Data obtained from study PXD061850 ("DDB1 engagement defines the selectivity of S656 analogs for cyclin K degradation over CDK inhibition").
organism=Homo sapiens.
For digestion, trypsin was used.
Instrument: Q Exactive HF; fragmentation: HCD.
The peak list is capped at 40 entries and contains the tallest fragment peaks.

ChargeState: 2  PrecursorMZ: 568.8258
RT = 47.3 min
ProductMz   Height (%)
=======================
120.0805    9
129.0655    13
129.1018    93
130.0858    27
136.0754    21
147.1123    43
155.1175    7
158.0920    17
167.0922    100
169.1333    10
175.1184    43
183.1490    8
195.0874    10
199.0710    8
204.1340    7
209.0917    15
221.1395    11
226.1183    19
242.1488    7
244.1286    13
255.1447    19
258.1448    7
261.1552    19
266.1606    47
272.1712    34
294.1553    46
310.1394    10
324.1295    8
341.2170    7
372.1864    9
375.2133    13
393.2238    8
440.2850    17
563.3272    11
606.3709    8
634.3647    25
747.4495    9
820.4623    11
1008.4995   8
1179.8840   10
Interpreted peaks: 129.07 -> internal GA, 129.10 -> y1-H2O, 130.09 -> y1-NH3, 147.11 -> y1, 167.09 -> a1, 242.15 -> internal LGA, 244.13 -> y2-NH3, 261.16 -> y2, 266.16 -> a2, 294.16 -> b2, 341.22 -> internal VLGA, 372.19 -> y3-H2O, 375.21 -> b3-H2O, 393.22 -> b3, 563.33 -> b5, 606.37 -> a6, 634.36 -> b6, 747.45 -> b7
Top candidate: H(cam)VVLGAIENK (fair, 65%); alternatively (cam)-HVVLGAIENK (speculative, 25%)
Species: Homo sapiens
Measured neutral mass: 1135.637 Da